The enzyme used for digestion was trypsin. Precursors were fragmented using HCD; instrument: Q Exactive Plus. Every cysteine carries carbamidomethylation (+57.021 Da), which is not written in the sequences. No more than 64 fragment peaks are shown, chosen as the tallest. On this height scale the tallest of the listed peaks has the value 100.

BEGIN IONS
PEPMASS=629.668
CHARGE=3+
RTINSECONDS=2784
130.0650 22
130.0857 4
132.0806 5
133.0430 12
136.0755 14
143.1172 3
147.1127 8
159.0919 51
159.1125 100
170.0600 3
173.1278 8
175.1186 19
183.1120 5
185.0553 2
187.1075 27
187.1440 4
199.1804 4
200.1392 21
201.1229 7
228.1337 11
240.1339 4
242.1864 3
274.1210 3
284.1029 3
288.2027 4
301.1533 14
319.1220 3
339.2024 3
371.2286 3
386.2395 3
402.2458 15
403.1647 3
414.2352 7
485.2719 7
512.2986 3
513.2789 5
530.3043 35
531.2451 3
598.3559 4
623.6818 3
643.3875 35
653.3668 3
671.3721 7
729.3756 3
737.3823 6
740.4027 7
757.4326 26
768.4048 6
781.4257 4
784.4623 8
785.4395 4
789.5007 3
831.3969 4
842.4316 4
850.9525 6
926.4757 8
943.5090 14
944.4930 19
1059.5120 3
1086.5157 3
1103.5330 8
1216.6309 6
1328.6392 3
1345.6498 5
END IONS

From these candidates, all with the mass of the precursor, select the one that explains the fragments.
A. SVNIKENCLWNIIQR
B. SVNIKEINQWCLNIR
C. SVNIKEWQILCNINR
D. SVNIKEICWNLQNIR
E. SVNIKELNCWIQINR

D; SVNIKEICWNLQNIR.

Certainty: confident, 99%
Assigned peaks: 159.11 a2; 159.09 W immonium; 643.39 y5; 530.30 y4; 187.11 b2; 757.43 y6; 200.14 int. NI-CO; 175.12 y1; 944.49 b8; 402.25 y3; 301.15 b3; 943.51 y7; 133.04 C(cam) immonium; 228.13 int. NI; 1103.53 y8; 926.48 b8-H2O; 784.46 b7; 671.37 b6; 740.40 y6-NH3; 485.27 int. NIKE; 414.24 b4; 1216.63 y9; 737.38 y11++; 850.95 y13++; 513.28 y4-NH3; 288.20 y2; 842.43 y13-NH3++; 371.23 int. IKE; 403.16 int. EIC; 274.12 int. IC; 1086.52 y8-NH3; 653.37 b6-H2O; 386.24 a4; 242.19 int. IK; 1328.64 y10-NH3